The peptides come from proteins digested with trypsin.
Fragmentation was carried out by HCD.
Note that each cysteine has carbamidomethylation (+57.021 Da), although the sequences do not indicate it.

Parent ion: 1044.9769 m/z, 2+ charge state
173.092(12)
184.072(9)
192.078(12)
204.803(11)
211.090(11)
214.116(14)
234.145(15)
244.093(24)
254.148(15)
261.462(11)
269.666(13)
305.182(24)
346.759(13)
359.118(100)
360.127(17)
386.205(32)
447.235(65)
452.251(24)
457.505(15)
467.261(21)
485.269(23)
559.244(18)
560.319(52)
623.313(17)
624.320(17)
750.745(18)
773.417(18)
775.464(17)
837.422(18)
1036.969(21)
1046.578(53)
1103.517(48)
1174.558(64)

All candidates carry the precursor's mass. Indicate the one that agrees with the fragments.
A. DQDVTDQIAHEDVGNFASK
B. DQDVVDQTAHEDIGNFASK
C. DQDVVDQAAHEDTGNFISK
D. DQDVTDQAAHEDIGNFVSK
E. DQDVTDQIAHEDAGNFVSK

A - DQDVTDQIAHEDVGNFASK.

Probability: 0.99
Fragment matches:
y2: 234.15
y3: 305.18
y4: 452.25
y6: 623.31
y8: 837.42
y10: 1103.52
y11: 1174.56
b2: 244.09
b3: 359.12
b5: 559.24